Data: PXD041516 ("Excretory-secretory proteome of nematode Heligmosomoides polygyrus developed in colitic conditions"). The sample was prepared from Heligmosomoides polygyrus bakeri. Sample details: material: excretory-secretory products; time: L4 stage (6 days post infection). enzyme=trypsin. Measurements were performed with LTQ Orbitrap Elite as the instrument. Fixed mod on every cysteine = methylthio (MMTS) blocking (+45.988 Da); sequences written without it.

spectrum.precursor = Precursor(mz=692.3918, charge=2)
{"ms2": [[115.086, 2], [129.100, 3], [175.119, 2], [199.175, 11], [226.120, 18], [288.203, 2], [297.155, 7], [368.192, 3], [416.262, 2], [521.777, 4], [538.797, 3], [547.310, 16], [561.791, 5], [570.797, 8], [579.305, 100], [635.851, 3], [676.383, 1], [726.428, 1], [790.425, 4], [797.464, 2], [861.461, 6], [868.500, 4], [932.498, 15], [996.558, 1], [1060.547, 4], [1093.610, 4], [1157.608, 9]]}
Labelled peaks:
175.119 → y1 +R
288.203 → y2 +L
416.262 → y3 +Q
676.383 → y5 +M[Oxidation]L
790.425 → y6 +N
861.461 → y7 +A
932.498 → y8 +A
1157.608 → y10 +PQ
579.305 → y10^2
635.851 → y11^2 +L
726.428 → y6-CH4SO
797.464 → y7-CH4SO
868.500 → y8-CH4SO
996.558 → y9-CH4SO
1093.610 → y10-CH4SO
547.310 → y10-CH4SO^2
570.797 → y10-NH3^2
226.120 → internal-PQ
297.155 → internal-PQA
368.192 → internal-PQAA
Suggested sequence: LLPQAANM[Oxidation]LQLR
Reliability: very strong, 99%
PTMs: oxidation on M8
Bonds covered: 9 of 11
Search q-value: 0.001
Organism: Heligmosomoides polygyrus
Precursor neutral mass: 1382.769 Da